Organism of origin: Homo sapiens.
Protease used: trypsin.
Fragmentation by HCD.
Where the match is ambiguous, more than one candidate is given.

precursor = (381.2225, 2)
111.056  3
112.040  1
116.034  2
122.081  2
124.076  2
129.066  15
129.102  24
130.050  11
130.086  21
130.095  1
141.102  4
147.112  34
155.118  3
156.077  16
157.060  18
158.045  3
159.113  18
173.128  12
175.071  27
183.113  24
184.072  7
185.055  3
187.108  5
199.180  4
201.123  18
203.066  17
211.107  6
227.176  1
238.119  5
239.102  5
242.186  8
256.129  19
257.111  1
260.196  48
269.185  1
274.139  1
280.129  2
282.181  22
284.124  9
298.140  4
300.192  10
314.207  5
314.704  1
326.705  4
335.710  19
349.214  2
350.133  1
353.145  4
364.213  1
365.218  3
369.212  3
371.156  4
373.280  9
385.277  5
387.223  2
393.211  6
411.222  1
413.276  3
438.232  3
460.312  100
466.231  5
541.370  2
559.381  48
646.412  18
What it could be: {"N(deam)SVSIIK": 0.90, "DSVSLLK": 0.05}
The fragments do not clearly separate these candidates.
Precursor error: -3.4 ppm
Matched intensity: 73%
Bonds covered: 6 of 6
Taxon: Homo sapiens
Matched peaks for the leading candidate: 129.102 [y1-H2O], 130.086 [y1-NH3], 147.112 [y1], 159.113 [internal SV-CO], 173.128 [internal SI-CO], 175.071 [a2], 183.113 [internal SI-H2O], 185.055 [b2-H2O], 187.108 [internal SV], 199.180 [internal II-CO], 201.123 [internal SI], 203.066 [b2], 227.176 [internal II], 242.186 [y2-H2O], 260.196 [y2], 274.139 [a3], 282.181 [internal VSI-H2O], 284.124 [b3-H2O], 300.192 [internal VSI], 314.207 [internal SII], 314.704 [y6-H2O++], 371.156 [b4-H2O], 373.280 [y3], 387.223 [internal SVSI], 413.276 [internal VSII], 460.312 [y4], 541.370 [y5-H2O], 559.381 [y5], 646.412 [y6]